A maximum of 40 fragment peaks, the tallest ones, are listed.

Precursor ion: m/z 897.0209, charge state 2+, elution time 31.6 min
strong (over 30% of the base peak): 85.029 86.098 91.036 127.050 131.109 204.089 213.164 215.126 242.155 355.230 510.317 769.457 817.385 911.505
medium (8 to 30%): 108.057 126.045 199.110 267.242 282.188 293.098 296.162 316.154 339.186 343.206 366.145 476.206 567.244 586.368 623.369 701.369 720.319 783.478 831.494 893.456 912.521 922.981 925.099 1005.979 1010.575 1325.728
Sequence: IQLLDSLVPLPQISEK, probability 0.90
Modified residues: none
Elemental formula: C82H141N19O25
Monoisotopic mass: 1792.0346 Da
Precursor mass error: -4.1 ppm
Matched intensity: 27%
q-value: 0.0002
Cleavage: one end was not made by the enzyme
Matched peaks:
m/z 701.369: y(6)
m/z 911.505: y(8)
m/z 1010.575: y(9)
m/z 1325.728: y(12)
m/z 242.155: b(2)
m/z 355.230: b(3)
m/z 783.478: b(7)
m/z 831.494: y(15)-18^2+
m/z 86.098: immonium L/I
m/z 912.521: y(8) isotope

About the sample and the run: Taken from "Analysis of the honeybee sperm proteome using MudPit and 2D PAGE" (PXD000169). The material is from Apis mellifera. The sample: material: sperm; time: adult male, 2-3 weeks after emergence; method: MudPIT, strong cation exchange then C18, Agilent QTOF. Digested with trypsin.